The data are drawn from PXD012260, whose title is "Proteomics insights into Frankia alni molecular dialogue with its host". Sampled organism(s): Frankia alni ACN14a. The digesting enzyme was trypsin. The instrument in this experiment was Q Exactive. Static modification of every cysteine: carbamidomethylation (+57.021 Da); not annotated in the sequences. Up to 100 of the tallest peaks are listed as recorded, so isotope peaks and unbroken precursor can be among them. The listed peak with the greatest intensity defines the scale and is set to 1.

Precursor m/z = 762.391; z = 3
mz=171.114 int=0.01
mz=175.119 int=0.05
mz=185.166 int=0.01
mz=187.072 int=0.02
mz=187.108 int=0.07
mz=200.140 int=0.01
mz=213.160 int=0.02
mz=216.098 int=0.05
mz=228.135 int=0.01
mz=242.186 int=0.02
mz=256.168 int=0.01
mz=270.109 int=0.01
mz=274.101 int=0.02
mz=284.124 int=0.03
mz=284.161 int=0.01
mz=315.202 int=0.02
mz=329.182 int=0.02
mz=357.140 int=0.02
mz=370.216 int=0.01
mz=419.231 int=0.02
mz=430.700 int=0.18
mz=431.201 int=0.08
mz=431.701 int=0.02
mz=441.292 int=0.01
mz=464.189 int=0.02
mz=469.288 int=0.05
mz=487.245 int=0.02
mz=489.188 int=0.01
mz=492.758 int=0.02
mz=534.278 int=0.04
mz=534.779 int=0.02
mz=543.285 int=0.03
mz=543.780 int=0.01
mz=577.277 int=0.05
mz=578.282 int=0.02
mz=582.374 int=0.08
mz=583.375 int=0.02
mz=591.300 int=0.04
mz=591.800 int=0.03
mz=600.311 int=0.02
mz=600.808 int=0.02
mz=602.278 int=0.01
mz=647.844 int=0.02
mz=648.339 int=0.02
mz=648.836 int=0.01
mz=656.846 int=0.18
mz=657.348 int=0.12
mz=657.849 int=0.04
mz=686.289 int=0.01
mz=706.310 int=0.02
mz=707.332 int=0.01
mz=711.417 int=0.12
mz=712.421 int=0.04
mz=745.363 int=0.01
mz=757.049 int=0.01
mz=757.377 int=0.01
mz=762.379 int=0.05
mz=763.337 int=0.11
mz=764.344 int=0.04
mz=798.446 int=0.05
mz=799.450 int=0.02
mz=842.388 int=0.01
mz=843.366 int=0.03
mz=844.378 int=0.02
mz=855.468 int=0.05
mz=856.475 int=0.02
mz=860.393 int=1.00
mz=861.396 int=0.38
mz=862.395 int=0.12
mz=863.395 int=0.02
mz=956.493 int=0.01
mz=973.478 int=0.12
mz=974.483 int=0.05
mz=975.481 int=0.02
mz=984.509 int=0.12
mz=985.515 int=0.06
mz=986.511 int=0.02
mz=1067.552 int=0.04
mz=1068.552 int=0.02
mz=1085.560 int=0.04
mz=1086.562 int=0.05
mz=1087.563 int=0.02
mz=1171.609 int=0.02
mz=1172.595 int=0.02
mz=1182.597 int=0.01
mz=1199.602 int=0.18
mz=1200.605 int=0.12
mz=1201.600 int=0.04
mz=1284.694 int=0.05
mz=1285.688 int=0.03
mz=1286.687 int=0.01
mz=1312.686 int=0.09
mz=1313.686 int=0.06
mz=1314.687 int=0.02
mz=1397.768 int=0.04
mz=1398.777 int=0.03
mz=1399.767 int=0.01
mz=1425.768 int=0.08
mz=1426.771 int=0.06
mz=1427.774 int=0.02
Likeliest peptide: RVNVLESGETNLLPGELCER
Match confidence: very high
PTMs: only the fixed ones | Elemental formula: C95H161N29O34S | Calculated monoisotopic mass: 2284.1481 Da | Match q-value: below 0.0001 | Protein: DNA-directed RNA polymerase subunit beta' (rpoC, Q0RRS9) | Organism: Frankia alni | Neutral mass: 2284.151 Da | Residues the ladder does not order: R1-N3, P14-E16, C18-E19
Fragment matches: {"860.39": "y7", "861.40": "y7 13C", "430.70": "y7 2+", "656.85": "b12 2+", "1199.60": "b11", "862.40": "y7 13C2", "1200.61": "b11 13C", "973.48": "y8", "657.35": "b12 2+ 13C", "711.42": "b6", "984.51": "b9", "1312.69": "b12", "582.37": "b5", "431.20": "y7 2+ 13C", "1425.77": "b13", "1313.69": "b12 13C", "985.52": "b9 13C", "1426.77": "b13 13C", "974.48": "y8 13C", "577.28": "y4", "1284.69": "a12", "798.45": "b7", "216.10": "TN internal", "855.47": "b8", "175.12": "y1", "469.29": "b4", "1086.56": "y9", "1397.77": "a13", "1085.56": "b10", "712.42": "b6 13C", "1201.60": "b11 13C2", "534.28": "b10-H2O 2+", "657.85": "b12 2+ 13C2", "591.30": "b11-H2O 2+", "1067.55": "b10-H2O", "543.29": "b10 2+", "1398.78": "a13 13C", "591.80": "b11-H2O 2+ 13C", "843.37": "y7-NH3", "1285.69": "a12 13C", "284.12": "PGE internal", "431.70": "y7 2+ 13C2", "648.34": "b12-NH3 2+", "534.78": "b10-H2O 2+ 13C", "975.48": "y8 13C2", "464.19": "y3", "799.45": "b7 13C", "1427.77": "b13 13C2", "492.76": "b9 2+", "1068.55": "b10-H2O 13C", "1087.56": "y9 13C", "1314.69": "b12 13C2", "578.28": "y4 13C", "213.16": "VL internal", "647.84": "b12-H2O 2+", "583.38": "b5 13C", "274.10": "ESG internal", "856.48": "b8 13C", "863.40": "y7 13C3", "419.23": "b8-H2O 2+", "329.18": "TNL internal", "1171.61": "a11", "187.07": "GE internal", "487.25": "y8 2+", "986.51": "b9 13C2", "543.78": "y9 2+", "228.14": "NL internal", "370.22": "b3", "185.17": "VL-CO internal", "1286.69": "a12 13C2", "441.29": "a4", "200.14": "NL-CO internal", "648.84": "b12-NH3 2+ 13C", "842.39": "y7-H2O", "707.33": "y12-NH3 2+"}